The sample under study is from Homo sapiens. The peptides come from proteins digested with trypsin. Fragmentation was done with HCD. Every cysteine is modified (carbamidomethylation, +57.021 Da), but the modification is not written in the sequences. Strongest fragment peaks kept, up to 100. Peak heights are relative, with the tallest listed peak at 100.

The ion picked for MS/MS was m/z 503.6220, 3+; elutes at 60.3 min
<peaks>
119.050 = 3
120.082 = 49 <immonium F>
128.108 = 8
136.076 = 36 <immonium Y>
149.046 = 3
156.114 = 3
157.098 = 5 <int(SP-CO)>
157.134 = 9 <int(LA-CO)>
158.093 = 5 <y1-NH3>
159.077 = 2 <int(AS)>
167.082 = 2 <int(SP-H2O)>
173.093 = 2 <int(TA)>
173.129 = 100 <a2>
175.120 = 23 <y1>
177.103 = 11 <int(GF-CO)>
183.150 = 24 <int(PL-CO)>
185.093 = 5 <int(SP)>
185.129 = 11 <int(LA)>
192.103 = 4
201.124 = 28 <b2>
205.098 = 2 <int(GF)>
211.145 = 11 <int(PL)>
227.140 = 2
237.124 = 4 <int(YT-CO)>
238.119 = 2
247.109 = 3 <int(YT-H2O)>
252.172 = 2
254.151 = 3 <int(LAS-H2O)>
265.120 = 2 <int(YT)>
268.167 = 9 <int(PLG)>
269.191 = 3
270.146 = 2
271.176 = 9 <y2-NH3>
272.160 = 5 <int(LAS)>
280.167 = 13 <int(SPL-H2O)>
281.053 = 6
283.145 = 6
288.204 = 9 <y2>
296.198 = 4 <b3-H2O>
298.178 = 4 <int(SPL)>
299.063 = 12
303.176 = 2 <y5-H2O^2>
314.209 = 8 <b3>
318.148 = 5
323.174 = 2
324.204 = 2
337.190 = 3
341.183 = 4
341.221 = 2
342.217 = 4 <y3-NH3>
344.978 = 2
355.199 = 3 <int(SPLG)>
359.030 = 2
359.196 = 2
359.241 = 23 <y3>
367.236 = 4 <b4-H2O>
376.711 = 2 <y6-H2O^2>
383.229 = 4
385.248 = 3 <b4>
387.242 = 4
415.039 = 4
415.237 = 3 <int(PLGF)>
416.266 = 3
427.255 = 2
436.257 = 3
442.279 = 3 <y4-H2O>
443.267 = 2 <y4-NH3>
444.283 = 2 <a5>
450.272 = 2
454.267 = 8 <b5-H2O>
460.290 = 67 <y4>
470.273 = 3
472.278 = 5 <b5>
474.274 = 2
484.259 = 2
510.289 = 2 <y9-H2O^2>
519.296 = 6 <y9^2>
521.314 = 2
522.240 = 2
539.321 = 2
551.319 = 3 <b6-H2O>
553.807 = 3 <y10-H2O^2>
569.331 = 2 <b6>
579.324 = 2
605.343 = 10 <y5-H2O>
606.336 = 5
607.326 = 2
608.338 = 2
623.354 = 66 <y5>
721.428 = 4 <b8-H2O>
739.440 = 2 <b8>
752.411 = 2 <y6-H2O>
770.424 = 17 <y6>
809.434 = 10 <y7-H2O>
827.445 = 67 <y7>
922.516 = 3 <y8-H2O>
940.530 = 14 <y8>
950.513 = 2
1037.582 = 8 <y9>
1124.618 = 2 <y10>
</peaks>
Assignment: SILASPLGFYTALR
How sure: secure
Alternative assignments: none close
Elemental formula: C71H113N17O19; Monoisotopic mass: 1507.8399 Da; Error: +2.9 ppm; Explained intensity: 86%; Bond coverage: 12 of 13; Protein's organism: Homo sapiens